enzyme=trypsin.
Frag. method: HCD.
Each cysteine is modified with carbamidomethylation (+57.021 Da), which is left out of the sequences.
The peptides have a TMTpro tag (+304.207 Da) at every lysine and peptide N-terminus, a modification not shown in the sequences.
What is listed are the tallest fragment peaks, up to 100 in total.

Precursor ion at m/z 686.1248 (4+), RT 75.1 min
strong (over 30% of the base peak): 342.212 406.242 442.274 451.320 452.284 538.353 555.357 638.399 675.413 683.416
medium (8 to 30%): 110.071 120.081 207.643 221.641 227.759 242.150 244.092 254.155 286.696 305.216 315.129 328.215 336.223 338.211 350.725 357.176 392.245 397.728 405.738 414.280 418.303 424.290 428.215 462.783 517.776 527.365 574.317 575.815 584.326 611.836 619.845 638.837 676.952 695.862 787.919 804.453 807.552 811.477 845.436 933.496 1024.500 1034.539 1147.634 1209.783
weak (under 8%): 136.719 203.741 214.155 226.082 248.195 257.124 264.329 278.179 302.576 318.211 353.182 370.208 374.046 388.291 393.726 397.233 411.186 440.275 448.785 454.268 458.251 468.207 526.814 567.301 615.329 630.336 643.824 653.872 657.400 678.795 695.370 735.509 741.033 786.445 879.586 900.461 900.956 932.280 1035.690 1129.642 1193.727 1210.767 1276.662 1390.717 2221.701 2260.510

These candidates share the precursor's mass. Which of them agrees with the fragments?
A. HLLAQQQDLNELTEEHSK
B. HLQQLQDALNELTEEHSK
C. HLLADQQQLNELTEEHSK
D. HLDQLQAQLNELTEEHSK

B fits best. b and y ion matches: 19 for A, 27 for B, 19 for C and 19 for D.

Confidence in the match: 99%
Annotation:
110.071  immonium H
214.155  internal LQ-CO
221.641  b1++
242.150  internal LQ
244.092  internal QD
257.124  internal QQ
305.216  cleaved tag
315.129  internal QDA
338.211  y3++
342.212  b3++
357.176  internal LQD
370.208  internal LQQ
393.726  y4-H2O++
397.233  b4-H2O++
397.728  b4-NH3++
406.242  b4++
414.280  a1
428.215  internal LQDA
442.274  b1
451.320  y1
454.268  b5-NH3++
458.251  y5-H2O++
462.783  b5++
517.776  y6++
526.814  b6++
527.365  a2
538.353  y2
555.357  b2
574.317  y7++
575.815  b7-NH3++
584.326  b7++
619.845  b8++
638.837  y8++
657.400  y3-H2O
675.413  y3
683.416  b3
695.862  y9++
786.445  y4-H2O
787.919  y11++
804.453  y4
811.477  b4
845.436  y12++
900.461  y13-H2O++
900.956  y13-NH3++
933.496  y5
1034.539  y6
1147.634  y7
1276.662  y8
1390.717  y9